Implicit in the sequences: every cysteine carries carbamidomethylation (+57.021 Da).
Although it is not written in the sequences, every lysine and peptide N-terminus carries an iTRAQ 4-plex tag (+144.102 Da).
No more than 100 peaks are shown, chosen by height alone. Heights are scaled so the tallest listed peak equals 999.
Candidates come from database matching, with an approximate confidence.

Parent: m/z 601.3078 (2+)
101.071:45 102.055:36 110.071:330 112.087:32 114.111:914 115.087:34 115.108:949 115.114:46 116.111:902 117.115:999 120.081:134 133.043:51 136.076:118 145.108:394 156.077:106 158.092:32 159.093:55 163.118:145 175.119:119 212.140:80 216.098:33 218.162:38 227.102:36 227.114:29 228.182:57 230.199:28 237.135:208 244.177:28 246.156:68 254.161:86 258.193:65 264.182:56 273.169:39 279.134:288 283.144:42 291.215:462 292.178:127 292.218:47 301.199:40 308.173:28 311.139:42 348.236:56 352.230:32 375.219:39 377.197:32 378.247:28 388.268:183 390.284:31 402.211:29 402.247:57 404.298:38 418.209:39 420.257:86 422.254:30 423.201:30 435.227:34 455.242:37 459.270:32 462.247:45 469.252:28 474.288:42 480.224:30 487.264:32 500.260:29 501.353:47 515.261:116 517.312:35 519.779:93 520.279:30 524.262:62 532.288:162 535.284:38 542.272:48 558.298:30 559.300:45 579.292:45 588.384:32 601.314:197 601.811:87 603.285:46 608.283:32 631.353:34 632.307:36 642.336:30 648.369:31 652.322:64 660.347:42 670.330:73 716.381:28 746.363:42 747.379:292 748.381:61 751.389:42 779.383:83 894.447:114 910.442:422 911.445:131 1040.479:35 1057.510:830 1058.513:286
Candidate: FYSQPRPY
Confidence: firm
Modifications: only the fixed ones; Calculated monoisotopic mass: 1200.6049 Da; Backbone bonds with an ion: 5 of 7; Protein: Alpha-N-acetylgalactosaminide alpha-2,6-sialyltransferase 2 (St6galnac2, C0J8I2); Location: 254-261; Species: Mus musculus; Order not shown by the fragments: P5-R6, P7-Y8
Assigned peaks: y(2)+ (279.134) | y(4)+ (532.288) | y(5)+ (660.347) | y(6)+ (747.379) | y(7)+ (910.442) | b(1)+ (292.178) | b(2)+ (455.242) | b(3)+ (542.272) | b(4)+ (670.330) | b(6)++ (462.247) | y(3)-NH3+ (418.209) | y(4)-NH3+ (515.261) | b(3)-H2O+ (524.262) | b(4)-H2O+ (652.322) | a(1)+ (264.182) | a(4)+ (642.336) | parent++ (601.314) | int SQPR (469.252) | immonium Q (101.071) | immonium R-NH3 (112.087) | immonium F (120.081) | immonium Y (136.076) | intact tag (145.108) | reporter ion (114.111) | reporter ion (115.108) | reporter ion (115.114) | reporter ion (116.111) | reporter ion (117.115) | parent++ iso1 (601.811) | y(6)+ iso1 (748.381) | y(7)+ iso1 (911.445)

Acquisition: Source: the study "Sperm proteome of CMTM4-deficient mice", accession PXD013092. Sample origin: Mus musculus. Conditions of this sample: material: sperm; itraq mix: Cmtm4 knockout and wild type. Proteins were subjected to digestion with trypsin. The experiment used Q Exactive as its mass spectrometer.